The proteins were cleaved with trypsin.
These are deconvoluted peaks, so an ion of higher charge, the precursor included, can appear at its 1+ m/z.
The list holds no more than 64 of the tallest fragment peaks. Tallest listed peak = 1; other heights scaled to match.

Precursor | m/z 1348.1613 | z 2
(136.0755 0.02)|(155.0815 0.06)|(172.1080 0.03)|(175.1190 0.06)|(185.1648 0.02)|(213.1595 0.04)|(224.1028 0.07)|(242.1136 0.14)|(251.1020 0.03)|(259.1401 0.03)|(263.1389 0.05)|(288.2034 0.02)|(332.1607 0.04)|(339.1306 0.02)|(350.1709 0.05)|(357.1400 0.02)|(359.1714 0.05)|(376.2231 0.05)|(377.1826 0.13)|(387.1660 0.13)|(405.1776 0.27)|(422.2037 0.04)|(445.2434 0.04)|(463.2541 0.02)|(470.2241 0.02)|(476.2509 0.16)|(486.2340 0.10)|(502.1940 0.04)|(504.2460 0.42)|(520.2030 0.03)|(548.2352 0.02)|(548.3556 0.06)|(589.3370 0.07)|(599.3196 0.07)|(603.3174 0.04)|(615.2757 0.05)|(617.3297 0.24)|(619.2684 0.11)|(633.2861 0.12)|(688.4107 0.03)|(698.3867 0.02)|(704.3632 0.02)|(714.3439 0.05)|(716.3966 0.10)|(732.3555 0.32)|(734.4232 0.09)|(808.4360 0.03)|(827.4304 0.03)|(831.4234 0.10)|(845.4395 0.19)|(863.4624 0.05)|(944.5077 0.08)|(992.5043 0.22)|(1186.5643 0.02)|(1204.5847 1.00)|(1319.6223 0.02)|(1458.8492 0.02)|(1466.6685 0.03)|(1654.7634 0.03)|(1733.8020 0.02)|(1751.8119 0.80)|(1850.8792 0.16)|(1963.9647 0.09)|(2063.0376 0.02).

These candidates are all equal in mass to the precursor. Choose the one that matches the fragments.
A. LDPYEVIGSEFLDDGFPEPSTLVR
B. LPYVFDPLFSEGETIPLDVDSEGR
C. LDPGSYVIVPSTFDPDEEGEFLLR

(C)

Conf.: very high
Explained peaks: imm(Y) 136.0755, internal PG 155.0815, y1 175.1190, internal VI-CO 185.1648, internal VI 213.1595, internal PGS-H2O 224.1028, internal PGS 242.1136, internal SY 251.1020, internal YV 263.1389, y2 288.2034, internal SYV-H2O 332.1607, internal SYV 350.1709, internal DPGS 357.1400, internal YVI 376.2231, internal PGSY 405.1776, internal SYVI 463.2541, b5 470.2241, internal PGSYV 504.2460, internal PSTFD 548.2352, y4 548.3556, b6-H2O 615.2757, internal PGSYVI 617.3297, b6 633.2861, a7 704.3632, b7-H2O 714.3439, b7 732.3555, y6 734.4232, b8-H2O 827.4304, b8 845.4395, y7 863.4624, b9 944.5077, y8 992.5043, y10-H2O 1186.5643, y10 1204.5847, y11 1319.6223, y12 1466.6685, y14 1654.7634, y15-H2O 1733.8020, y15 1751.8119, y16 1850.8792, y17 1963.9647, y18 2063.0376